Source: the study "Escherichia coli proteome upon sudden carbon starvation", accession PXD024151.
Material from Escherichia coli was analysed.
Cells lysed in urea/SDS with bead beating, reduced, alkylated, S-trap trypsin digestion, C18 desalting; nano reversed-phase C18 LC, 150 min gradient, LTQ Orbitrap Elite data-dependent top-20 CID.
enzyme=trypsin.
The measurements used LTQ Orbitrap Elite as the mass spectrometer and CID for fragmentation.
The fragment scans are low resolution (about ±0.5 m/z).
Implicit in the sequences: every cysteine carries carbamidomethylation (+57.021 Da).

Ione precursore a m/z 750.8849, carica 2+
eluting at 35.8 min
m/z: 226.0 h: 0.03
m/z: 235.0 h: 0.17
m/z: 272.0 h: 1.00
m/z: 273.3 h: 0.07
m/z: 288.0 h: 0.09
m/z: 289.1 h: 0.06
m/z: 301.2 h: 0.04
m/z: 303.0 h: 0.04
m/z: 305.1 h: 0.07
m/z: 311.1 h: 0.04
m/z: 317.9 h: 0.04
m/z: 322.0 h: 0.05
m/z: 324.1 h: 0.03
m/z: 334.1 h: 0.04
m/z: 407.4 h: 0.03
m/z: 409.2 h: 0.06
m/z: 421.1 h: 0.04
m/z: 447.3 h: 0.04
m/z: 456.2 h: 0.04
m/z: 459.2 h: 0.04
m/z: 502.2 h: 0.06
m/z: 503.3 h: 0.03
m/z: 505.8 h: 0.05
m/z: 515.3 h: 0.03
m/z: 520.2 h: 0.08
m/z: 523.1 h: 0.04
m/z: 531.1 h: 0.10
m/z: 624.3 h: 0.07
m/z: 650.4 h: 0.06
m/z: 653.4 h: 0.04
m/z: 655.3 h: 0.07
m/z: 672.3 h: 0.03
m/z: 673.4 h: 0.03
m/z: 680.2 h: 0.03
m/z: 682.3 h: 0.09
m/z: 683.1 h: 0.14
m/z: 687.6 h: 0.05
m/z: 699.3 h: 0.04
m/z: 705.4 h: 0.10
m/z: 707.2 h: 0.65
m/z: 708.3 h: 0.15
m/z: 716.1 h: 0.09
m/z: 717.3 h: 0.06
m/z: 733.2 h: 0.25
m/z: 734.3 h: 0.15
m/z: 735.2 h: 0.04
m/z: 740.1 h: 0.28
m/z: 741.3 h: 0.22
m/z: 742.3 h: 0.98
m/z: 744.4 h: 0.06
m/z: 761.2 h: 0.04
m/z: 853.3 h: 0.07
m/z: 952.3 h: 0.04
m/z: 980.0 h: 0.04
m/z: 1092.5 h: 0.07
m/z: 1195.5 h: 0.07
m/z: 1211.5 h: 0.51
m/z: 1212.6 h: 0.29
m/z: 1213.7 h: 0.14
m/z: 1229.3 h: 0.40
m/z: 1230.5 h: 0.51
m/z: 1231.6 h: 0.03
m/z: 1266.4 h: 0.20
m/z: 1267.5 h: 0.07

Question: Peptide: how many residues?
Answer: The peptide is 13 residues long.

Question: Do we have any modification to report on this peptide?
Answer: The answer is no.

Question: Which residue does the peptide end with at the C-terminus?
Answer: R, that is, arginine.

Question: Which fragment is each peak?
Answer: y2 +PR at 272.0; y6 at 740.1; y7 +I at 853.3; y8 +V at 952.3; y10 +DQ at 1195.5; y11 +A at 1266.4; y12(2+) +P at 682.3; b2 +HP at 235.0; b4 +AD at 421.1; b7 +QVI at 761.2; b11 at 1229.3; b3-H2O at 288.0; b5-H2O at 531.1; a7 at 733.2; y11 iso1 at 1267.5

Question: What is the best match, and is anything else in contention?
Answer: HPADQVIPQQDPR [very strong]

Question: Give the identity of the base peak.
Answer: The peak at m/z 272.0 is y2: the last 2 residues (PR), charge 1+.

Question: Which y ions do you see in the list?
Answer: y2, y6, y7, y8, y10, y11 and y12.

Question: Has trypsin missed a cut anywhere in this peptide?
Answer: The peptide contains none.